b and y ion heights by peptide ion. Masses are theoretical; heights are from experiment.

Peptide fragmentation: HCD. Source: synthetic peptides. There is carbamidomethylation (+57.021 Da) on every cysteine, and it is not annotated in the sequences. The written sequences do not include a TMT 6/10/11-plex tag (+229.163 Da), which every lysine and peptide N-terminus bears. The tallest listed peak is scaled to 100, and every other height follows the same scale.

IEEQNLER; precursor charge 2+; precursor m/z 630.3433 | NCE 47
175.1190	100	y1
304.1616	10	y2
343.2543	38	b1
417.2456	8	y3
472.2969	50	b2
531.2885	6	y4
601.3395	44	b3
659.3471	15	y5
729.3980	40	b4
788.3897	13	y6
843.4410	28	b5
917.4323	11	y7

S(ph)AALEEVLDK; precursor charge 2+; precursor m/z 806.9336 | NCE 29
376.2757	100	y1
397.1686	28	b1
468.2057	5	b2
491.3027	18	y2
539.2428	21	b3
604.3867	22	y3
652.3268	18	b4
703.4551	19	y4
781.3694	15	b5
832.4977	17	y5
910.4120	9	b6
961.5403	22	y6
1009.4805	10	b7
1074.6244	17	y7
1122.5646	7	b8
1145.6615	11	y8
1237.5914	26	b9

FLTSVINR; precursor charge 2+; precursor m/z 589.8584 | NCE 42
175.1190	100	y1
289.1619	15	y2
345.2007	4	y6^2+
377.2386	68	b1
402.2459	14	y3
490.3227	30	b2
501.3144	10	y4
588.3464	18	y5
591.3704	38	b3
678.4024	97	b4
689.3940	34	y6
777.4708	56	b5
802.4781	34	y7
890.5549	16	b6

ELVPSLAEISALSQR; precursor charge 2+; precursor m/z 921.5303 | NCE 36
175.1190	8	y1
303.1775	2	y2
359.2128	40	b1
390.2096	3	y3
472.2969	78	b2
503.2936	2	y4
571.3653	79	b3
574.3307	2	y5
636.3513	1	y12^2+
661.3628	5	y6
755.4501	4	b5
774.4468	10	y7
868.5341	4	b6
903.4894	4	y8
939.5712	4	b7
974.5266	7	y9
1068.6139	7	b8
1087.6106	3	y10
1174.6426	5	y11
1181.6979	2	b9
1268.7300	2	b10
1271.6954	100	y12
1339.7671	1	b11
1370.7638	13	y13
1452.8511	1	b12
1483.8479	11	y14
1667.9418	2	b14

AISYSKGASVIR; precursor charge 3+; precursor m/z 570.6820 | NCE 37
175.1190	100	y1
288.2030	5	y2
301.2073	30	b1
414.2914	14	b2
474.3035	3	y4
480.3136	3	y7^2+
501.3234	8	b3
523.8296	8	y8^2+
554.8420	11	b6^2+
583.3527	11	b7^2+
602.3621	11	y6
605.3613	14	y9^2+
618.8713	22	b8^2+
648.8773	32	y10^2+
662.3873	59	b9^2+
664.3867	5	b4
705.4193	19	y11^2+
711.9215	41	b10^2+
751.4188	3	b5
768.4635	32	b11^2+

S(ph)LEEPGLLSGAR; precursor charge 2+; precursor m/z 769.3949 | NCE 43
175.1190	100	y1
246.1561	7	y2
303.1775	12	y3
390.2096	20	y4
397.1686	18	b1
503.2936	10	y5
616.3777	6	y6
639.2952	5	b3
673.3992	5	y7
768.3378	9	b4
770.4519	69	y8
899.4945	9	y9
1028.5371	3	y10
1141.6212	6	y11